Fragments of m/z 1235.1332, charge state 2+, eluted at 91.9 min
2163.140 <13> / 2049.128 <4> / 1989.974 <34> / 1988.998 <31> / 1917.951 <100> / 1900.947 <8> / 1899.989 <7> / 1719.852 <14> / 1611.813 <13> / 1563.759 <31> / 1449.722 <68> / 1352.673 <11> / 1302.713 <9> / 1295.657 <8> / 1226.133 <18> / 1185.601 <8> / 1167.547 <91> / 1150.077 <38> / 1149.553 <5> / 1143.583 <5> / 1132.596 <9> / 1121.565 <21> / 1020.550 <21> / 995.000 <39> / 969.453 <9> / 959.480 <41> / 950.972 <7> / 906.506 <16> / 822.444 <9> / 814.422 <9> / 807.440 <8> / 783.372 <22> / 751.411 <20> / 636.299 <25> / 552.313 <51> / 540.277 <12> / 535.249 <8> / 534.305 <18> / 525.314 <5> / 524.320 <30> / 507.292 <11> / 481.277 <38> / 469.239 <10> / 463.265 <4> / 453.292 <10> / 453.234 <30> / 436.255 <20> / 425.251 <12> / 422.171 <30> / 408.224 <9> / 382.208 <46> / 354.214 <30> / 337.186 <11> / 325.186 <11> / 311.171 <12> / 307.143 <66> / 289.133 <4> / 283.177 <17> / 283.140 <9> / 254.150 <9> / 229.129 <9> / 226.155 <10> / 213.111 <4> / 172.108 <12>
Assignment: VAGPGVAPTGVNPGKPTWFTIDC[+57.0215]K
How sure: very high
Other possibilities: none in contention
Modifications: carbamidomethylation on C23
Monoisotopic mass: 2468.2522 Da
Error: -0.1 ppm
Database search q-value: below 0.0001
Protein match: Calponin-homology (CH) domain-containing protein (NEMVEDRAFT_v1g239614, A7RNL3)
Position in protein: 1388-1411
Order not shown by the fragments: P8-T9, P16-T17, C23-K24
Peak assignments: 307.143 y2, 422.171 y3, 535.249 y4, 636.299 y5, 783.372 y6, 969.453 y7, 1167.547 y9, 1295.657 y10, 1352.673 y11, 1449.722 y12, 1563.759 y13, 1719.852 y15, 1917.951 y17, 959.480 y17^2+, 1988.998 y18, 995.000 y18^2+, 1121.565 y21^2+, 1150.077 y22^2+, 1185.601 y23^2+, 325.186 b4, 382.208 b5, 481.277 b6, 552.313 b7, 807.440 b10, 906.506 b11, 1020.550 b12, 1302.713 b15, 2163.140 b22, 289.133 y2-H2O, 1149.553 y9-H2O, 1900.947 y17-NH3, 950.972 y17-NH3^2+, 463.265 b6-H2O, 534.305 b7-H2O, 354.214 a5, 524.320 a7, 1226.133 parent-H2O^2+, 226.155 int. KP, 254.150 int. PGV, 283.140 int. AGPG, 283.177 int. PGK, 311.171 int. VNP, 469.239 int. PTGVN

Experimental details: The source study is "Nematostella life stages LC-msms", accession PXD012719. Species sampled: Nematostella vectensis. The proteins underwent trypsin digestion. MS/MS on Q Exactive, fragmentation by HCD.